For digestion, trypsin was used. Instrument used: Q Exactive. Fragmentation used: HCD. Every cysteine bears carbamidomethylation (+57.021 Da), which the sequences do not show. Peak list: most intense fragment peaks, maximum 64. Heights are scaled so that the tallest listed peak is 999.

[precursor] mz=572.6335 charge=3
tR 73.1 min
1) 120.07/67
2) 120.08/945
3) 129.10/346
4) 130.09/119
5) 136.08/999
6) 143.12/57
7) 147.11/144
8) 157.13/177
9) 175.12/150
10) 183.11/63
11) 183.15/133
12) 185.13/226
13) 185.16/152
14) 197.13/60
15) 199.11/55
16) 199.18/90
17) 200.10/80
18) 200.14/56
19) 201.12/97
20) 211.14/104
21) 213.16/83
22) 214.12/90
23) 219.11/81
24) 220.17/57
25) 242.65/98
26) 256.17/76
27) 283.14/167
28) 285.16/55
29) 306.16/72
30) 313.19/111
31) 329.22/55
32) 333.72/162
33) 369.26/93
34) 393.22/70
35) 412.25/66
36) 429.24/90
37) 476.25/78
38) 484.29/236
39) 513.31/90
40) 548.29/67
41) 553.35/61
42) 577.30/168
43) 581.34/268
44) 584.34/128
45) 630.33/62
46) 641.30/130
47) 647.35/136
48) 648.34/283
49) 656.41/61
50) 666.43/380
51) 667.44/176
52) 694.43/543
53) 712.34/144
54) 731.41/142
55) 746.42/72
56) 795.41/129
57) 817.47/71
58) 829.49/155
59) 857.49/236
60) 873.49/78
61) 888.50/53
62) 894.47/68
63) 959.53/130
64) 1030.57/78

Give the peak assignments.
147.11 y1, 393.22 y3, 641.30 y5, 712.34 y6, 213.16 b2, 369.26 b3, 484.29 b4, 242.65 b4 2+, 581.34 b5, 694.43 b6, 857.49 b7, 429.24 b7 2+, 129.10 y1-H2O, 130.09 y1-NH3, 329.22 y3-CH4SO, 476.25 y4-CH4SO, 577.30 y5-CH4SO, 648.34 y6-CH4SO, 795.41 y7-CH4SO, 185.16 a2, 553.35 a5, 666.43 a6, 829.49 a7, 183.15 internal-PI-CO, 211.14 internal-PI, 219.11 internal-FA, 120.08 F immonium, 136.08 Y immonium

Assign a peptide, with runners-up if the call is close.
IVRDPIYFATM(ox)M(ox)VK
Est. probability: 99%

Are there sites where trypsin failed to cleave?
Count: 1. Location: after R3.